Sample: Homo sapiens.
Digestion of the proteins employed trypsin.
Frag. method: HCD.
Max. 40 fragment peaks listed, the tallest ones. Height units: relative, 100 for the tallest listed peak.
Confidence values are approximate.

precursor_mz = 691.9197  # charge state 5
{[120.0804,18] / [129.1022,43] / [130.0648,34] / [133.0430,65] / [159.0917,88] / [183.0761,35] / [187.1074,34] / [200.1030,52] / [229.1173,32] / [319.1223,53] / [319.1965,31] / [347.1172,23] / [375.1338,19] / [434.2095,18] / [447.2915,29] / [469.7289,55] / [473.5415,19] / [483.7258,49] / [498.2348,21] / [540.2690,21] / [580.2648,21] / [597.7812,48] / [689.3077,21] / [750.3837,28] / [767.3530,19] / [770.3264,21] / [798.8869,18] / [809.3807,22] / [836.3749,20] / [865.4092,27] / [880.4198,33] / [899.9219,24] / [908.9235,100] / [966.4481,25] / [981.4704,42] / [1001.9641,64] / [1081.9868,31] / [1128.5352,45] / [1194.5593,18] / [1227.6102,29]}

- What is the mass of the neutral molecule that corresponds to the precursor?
  3454.562 Da [(m/z − 1.00728) × 5].

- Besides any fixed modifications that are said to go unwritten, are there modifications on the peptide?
  The answer is yes: oxidation on M4, carbamidomethylation on C13 and carbamidomethylation on C26.

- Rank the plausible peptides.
  AQQM(+15.99)HTGPVLDVC(+57.02)WSDDGSKVFTASC(+57.02)DKTAK
How sure: almost certain
Not ruled out: none

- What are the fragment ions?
    120.0804 imm. F
  129.1022 y(1)-H2O
  133.0430 imm. C(cam)
  159.0917 imm. W
  183.0761 b(2)-NH3
  200.1030 b(2)
  229.1173 internal LD
  319.1223 internal C(+57.02)W-CO
  319.1965 y(3)
  347.1172 internal C(+57.02)W
  375.1338 internal DVC(+57.02)
  447.2915 y(4)
  483.7258 b(9)^2
  540.2690 b(10)^2
  597.7812 b(11)^2
  750.3837 y(14)^2
  770.3264 b(7)
  798.8869 y(15)-H2O^2
  809.3807 y(7)
  865.4092 y(16)^2
  880.4198 y(8)
  899.9219 y(17)-H2O^2
  908.9235 y(17)^2
  966.4481 b(9)
  981.4704 y(9)
  1001.9641 y(18)^2
  1081.9868 y(19)^2
  1128.5352 y(10)
  1194.5593 b(11)
  1227.6102 y(11)

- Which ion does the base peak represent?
  m/z 908.9235 is y(17)^2: the last 17 residues (SDDGSKVFTASCDKTAK), charge 2+.